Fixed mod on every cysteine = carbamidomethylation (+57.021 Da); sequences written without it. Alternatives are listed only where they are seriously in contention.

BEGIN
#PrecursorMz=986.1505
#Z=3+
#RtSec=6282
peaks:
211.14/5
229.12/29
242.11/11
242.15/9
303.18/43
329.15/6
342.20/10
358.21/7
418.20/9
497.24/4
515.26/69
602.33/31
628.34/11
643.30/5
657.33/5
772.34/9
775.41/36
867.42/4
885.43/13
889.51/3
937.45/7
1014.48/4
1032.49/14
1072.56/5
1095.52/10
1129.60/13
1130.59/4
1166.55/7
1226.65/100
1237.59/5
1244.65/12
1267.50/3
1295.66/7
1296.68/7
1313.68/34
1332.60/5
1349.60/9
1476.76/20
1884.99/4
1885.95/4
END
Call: DLGTQQELFM(ox)TSIYSPGSPIFLPN(deam)GAR
Estimated probability: 0.98
Modified residues: oxidation on M10 and deamidation on N24
Bonds covered: 12 of 26
Source protein: threonine--tRNA ligase (SMACR_02860, A0A8S8ZW94)
Species: Sordaria macrospora
Order taken from the database: D1-L2, G3-Q6, F9-Y14, G17-I20, G25-R27
Annotation: 211.14 is internal PI, 229.12 is b2+, 242.11 is internal SPG, 303.18 is y3+, 329.15 is internal SPGS, 358.21 is internal PIF, 418.20 is y4+, 497.24 is b5-H2O+, 515.26 is y5+, 628.34 is y6+, 643.30 is b6+, 772.34 is b7+, 775.41 is y7+, 867.42 is b8-H2O+, 885.43 is b8+, 1014.48 is b9-H2O+, 1129.60 is y11+, 1226.65 is y12+, 1295.66 is y13-H2O+, 1313.68 is y13+, 1349.60 is b12-H2O+

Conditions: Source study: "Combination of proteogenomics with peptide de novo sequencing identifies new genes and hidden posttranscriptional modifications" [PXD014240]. The specimen is from Sordaria macrospora. Sample conditions: strain: R19027 (wild type); genotype: wild type; genome: PRJNA391581; material: mycelium; time: 7 days; medium: BMM liquid medium; method: trypsin digestion, pH 8. The peptides result from digestion with trypsin.